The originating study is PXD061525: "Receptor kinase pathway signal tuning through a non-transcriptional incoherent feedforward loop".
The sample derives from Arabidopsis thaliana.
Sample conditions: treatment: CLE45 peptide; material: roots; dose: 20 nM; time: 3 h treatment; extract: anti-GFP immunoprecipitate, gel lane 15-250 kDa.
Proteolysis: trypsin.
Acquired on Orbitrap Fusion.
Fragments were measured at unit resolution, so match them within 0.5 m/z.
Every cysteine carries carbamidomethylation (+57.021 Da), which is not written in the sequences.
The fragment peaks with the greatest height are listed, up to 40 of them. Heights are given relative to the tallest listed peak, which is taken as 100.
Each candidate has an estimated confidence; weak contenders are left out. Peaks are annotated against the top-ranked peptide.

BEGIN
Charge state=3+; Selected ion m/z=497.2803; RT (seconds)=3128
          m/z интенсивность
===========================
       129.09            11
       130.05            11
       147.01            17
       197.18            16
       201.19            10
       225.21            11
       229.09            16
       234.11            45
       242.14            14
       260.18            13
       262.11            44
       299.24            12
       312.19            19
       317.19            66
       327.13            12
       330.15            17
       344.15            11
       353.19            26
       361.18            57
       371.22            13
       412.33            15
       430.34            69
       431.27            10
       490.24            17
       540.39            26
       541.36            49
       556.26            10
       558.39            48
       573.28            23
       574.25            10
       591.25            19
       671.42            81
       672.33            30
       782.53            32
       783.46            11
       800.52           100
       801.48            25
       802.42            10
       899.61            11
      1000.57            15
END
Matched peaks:
y1 +K 147.01
y2 +L 260.18
y3 +G 317.19
y4 +I 430.34
y5 +Q 558.39
y6 +L 671.42
y7 +E 800.52
y8 +V 899.61
y9 +T 1000.57
b2 +NF 262.11
b3 +V 361.18
b4 +E 490.24
b5 +T 591.25
y1-H2O 129.09
y1-NH3 130.05
y2-H2O 242.14
y3-H2O 299.24
y4-H2O 412.33
y5-H2O 540.39
y5-NH3 541.36
y10-H2O(2+) 556.26
b3-NH3 344.15
b5-H2O 573.28
a2 234.11
y4 isotope 431.27
y7 isotope 801.48
Peptide: NFVETVELQIGLK
Certainty: 0.99
Chemical formula: C68H112N16O21
Theoretical neutral mass: 1488.8188 Da
Precursor error: +0.2 ppm
Share of listed intensity explained: 78%
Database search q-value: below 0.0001
Protein: Large ribosomal subunit protein uL1y (RPL10AB, P59230)
Protein positions: 26-38
Measured neutral mass: 1488.819 Da
Order taken from the database: N1-F2